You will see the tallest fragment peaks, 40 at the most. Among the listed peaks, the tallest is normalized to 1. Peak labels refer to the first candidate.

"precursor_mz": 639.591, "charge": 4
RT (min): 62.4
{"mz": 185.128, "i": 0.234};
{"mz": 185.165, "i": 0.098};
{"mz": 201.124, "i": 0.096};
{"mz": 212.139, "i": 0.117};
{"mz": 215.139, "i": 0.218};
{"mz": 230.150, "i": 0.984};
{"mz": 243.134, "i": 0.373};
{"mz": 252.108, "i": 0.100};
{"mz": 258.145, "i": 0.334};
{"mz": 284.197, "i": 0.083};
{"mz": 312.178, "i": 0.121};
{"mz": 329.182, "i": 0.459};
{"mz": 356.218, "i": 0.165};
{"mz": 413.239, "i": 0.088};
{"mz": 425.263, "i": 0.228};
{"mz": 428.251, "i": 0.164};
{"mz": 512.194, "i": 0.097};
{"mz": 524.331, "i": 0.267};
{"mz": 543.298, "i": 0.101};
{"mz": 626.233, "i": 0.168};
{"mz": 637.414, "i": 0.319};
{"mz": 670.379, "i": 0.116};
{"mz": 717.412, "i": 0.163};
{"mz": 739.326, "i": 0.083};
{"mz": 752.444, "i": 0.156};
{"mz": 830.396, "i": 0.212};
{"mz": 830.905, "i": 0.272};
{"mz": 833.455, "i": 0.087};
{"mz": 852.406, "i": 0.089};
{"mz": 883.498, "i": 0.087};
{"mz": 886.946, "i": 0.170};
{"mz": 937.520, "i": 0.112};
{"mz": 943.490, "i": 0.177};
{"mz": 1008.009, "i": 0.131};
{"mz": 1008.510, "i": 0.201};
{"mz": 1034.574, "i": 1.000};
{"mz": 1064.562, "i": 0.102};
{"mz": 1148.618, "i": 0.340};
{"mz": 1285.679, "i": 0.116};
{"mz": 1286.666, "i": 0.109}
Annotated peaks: 312.178 -> y2 +HR | 425.263 -> y3 +I | 524.331 -> y4 +V | 637.414 -> y5 +L | 752.444 -> y6 +D | 937.520 -> y8 +GQ | 1034.574 -> y9 +P | 1148.618 -> y10 +N | 1285.679 -> y11 +H | 886.946 -> y15^2+ | 943.490 -> y16^2+ +L | 1008.009 -> y17^2+ +E | 1064.562 -> y18^2+ +L | 258.145 -> b2 +(cam)-SI | 329.182 -> b3 +A | 428.251 -> b4 +V | 670.379 -> b6 +LE | 230.150 -> a2 | 185.128 -> internal IA | 215.139 -> internal LE-CO | 243.134 -> internal LE | 252.108 -> internal HN | 284.197 -> internal IAV | 356.218 -> internal LEL | 413.239 -> internal AVLE | 512.194 -> internal C(cam)DVH | 1008.510 -> y17^2+ isotope
Proposed sequence: (cam)-SIAVLELIC(cam)DVHNPGQDLVIHR [0.65]; or another sequence or form [0.35]
Measured neutral mass: 2554.335 Da

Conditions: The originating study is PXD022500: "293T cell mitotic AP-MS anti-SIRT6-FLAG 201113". The sample comes from Homo sapiens. Digestion protease: trypsin. MS2 spectra: HCD, acquired on Q Exactive HF.